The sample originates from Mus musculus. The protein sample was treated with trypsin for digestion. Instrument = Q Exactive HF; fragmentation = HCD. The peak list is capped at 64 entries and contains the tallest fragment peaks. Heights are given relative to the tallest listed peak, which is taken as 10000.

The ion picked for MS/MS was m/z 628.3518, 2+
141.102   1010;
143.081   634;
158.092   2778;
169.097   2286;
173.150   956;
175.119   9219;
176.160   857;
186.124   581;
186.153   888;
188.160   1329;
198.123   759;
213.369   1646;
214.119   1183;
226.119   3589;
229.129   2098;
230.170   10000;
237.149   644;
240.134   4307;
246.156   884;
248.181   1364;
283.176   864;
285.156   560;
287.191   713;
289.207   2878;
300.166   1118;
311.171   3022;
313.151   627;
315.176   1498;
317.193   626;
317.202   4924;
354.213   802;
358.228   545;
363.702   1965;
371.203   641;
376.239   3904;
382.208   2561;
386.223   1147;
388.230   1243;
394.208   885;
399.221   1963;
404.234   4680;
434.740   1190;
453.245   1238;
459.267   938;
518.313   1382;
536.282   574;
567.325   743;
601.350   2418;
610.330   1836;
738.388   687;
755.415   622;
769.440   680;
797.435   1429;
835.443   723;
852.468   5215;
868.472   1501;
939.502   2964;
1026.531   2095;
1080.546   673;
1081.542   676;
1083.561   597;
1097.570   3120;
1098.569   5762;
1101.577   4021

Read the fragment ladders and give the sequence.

Neutral mass 1254.689 Da (precursor m/z 628.3518, 2+).

y ladder as read from the C-terminus, with water plus a proton (19.018) as the base:
y1 175.119: +156.101 = R
y2 246.156: +71.037 = A
y3 317.193: +71.037 = A
y4 388.230: +71.037 = A
y5 459.267: +71.037 = A
y? 755.415: +296.148 = a stretch that the mass alone does not identify
y? 852.468: +97.053 = P
Whole peptide (MH+) minus the last y ion: 403.23 = maybe S + S, after taking off the terminal +229.16

b series | from N-terminus | start H+ (1.007):
b1 317.202: +316.195 = S with the terminal +229.16
b2 404.234: +87.032 = S
b? 797.435: +393.201 = a stretch that the mass alone does not identify
b? 868.472: +71.037 = A
b? 939.502: +71.030 = A
Remainder from the last b ion to MH+ minus water: 298.18 = a stretch that the mass alone does not identify

That gives [TMT6plex]-SSP<gap 296.148>AAAAR; these steps do not settle the rest.

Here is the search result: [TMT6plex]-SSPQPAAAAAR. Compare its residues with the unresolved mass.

Gap 296.148 -> QPA (296.148)
Peptide mass: 1254.688 Da (calculated).

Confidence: 99%
Interpreted peaks: 141.102 -> internal PA-28, 143.081 -> internal AA, 158.092 -> y1-17, 169.097 -> internal PA, 175.119 -> y1, 198.123 -> internal PQ-28, 214.119 -> internal AAA, 226.119 -> internal PQ, 229.129 -> y2-17, 230.170 -> whole tag, 240.134 -> internal PAA, 246.156 -> y2, 285.156 -> internal AAAA, 289.207 -> a1, 300.166 -> y3-17, 311.171 -> internal PAAA, 313.151 -> internal SPQ, 317.193 -> y3, 317.202 -> b1, 371.203 -> y4-17, 376.239 -> a2, 382.208 -> internal PAAAA, 386.223 -> b2-18, 388.230 -> y4, 394.208 -> internal PQPA, 404.234 -> b2, 453.245 -> internal PAAAAA, 459.267 -> y5, 536.282 -> internal PQPAAA, 610.330 -> y7-17, 738.388 -> y8-17, 755.415 -> y8, 769.440 -> a6, 797.435 -> b6, 835.443 -> y9-17, 852.468 -> y9, 868.472 -> b7, 939.502 -> b8